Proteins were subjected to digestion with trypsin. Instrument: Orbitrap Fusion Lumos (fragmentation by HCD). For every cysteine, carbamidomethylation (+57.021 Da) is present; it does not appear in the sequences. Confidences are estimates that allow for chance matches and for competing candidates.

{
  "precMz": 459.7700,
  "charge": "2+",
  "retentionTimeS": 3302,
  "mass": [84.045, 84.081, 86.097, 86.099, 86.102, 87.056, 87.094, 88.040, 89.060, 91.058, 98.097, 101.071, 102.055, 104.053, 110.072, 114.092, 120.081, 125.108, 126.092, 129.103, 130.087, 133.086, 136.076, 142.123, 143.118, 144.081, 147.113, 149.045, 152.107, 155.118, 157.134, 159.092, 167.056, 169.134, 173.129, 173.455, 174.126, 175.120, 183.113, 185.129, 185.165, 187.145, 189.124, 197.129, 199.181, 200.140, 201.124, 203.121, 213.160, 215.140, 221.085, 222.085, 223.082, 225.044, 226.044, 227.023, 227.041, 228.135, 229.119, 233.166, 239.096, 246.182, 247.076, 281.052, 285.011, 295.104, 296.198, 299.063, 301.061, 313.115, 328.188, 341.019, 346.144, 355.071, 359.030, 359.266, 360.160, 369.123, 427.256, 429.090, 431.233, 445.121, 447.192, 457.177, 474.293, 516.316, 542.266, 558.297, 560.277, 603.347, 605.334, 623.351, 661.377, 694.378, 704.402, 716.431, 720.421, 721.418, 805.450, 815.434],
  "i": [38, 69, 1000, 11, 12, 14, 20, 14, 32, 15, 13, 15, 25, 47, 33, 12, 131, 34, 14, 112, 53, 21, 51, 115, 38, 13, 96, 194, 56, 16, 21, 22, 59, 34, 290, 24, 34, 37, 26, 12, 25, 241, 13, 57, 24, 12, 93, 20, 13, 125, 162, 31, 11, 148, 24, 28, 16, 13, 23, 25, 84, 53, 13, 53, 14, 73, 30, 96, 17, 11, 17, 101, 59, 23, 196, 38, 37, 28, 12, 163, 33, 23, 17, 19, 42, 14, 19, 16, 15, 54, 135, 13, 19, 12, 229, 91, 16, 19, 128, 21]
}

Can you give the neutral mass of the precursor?
Take the m/z, subtract 1.00728, multiply what remains by 2, and you get 917.525 Da.

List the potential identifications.
LTVMDLVK
Assignment confidence: 0.99

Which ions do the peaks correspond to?
Imm-K-17 = 84.081, Imm-L/I = 86.097, Imm-D = 88.040, Imm-M = 104.053, y1-18 = 129.103, y1-17 = 130.087, y1 = 147.113, a2 = 187.145, b2-18 = 197.129, b2 = 215.140, y2 = 246.182, b3-18 = 296.198, internal DLV = 328.188, internal VMD = 346.144, y3 = 359.266, internal MDL = 360.160, internal TVMD = 447.192, y4 = 474.293, b5-18 = 542.266, b5 = 560.277, y5 = 605.334, y6 = 704.402, y7 = 805.450

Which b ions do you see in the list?
b2 and b5.